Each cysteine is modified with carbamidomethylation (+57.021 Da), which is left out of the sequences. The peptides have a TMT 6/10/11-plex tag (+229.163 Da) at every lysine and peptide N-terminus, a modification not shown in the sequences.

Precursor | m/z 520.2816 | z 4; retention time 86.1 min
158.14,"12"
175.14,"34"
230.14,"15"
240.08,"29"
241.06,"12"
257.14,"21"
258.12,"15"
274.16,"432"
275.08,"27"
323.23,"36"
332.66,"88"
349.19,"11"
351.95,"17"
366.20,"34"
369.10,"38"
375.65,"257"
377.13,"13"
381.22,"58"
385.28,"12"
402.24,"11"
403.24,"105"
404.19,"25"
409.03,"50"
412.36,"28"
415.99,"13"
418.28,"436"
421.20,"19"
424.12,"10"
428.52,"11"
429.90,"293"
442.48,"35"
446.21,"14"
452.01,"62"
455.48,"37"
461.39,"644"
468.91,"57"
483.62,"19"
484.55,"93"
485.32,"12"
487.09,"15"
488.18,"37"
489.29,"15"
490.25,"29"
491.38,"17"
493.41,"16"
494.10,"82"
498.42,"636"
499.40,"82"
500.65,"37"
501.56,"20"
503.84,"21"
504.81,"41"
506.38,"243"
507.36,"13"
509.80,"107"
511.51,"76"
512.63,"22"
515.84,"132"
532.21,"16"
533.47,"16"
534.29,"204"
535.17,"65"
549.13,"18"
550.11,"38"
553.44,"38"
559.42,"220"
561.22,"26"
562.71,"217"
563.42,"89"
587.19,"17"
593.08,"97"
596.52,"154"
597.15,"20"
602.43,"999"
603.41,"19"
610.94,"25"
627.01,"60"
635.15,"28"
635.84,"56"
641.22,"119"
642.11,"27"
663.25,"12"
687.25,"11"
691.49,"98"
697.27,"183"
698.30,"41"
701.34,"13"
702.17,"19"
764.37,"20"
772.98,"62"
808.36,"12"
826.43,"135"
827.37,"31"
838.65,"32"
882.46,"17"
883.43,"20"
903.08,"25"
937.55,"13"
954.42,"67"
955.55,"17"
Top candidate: TAVKHEQEYMEVR
Probability: 99%
Mods: only the fixed ones | Calculated monoisotopic mass: 2077.1032 Da | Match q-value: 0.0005 | Neutral mass: 2077.097 Da
What each peak is: b_8(3+) 461.39; b_5(2+) 498.42; b_7(3+) 418.28; y_2 274.16; b_4(2+) 429.90; b_6(3+) 375.65; b_10(3+) 559.42; b_6(2+) 562.71; y_4 534.29; y_5 697.27; y_6 826.43; y_3 403.24; b_8(2+) 691.49; y_7 954.42; y_4+i 535.17; b_9(2+) 772.98; b_7(2+) 627.01; y_5+i 698.30; y_1 175.14; y_6+i 827.37; y_3+i 404.19; b_11(2+) 903.08; y_9(2+) 610.94; y_2-NH3 257.14; y_7+i 955.55

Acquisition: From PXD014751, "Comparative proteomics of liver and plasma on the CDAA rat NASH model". The sample is from Rattus norvegicus. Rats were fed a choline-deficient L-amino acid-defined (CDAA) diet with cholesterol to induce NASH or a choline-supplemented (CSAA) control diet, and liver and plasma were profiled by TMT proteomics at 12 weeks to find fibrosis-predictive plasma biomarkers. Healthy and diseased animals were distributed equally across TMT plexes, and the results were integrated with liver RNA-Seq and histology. Sample details: strain: Han Wistar (RjHan:WI); time: 12 weeks on diet; diet: CDAA and CSAA animals mixed in one TMT plex. Peptides were produced with trypsin as the protease. The instrument was Orbitrap Fusion Lumos, and the fragmentation method was CID. Fragment m/z values are accurate only to about 0.5.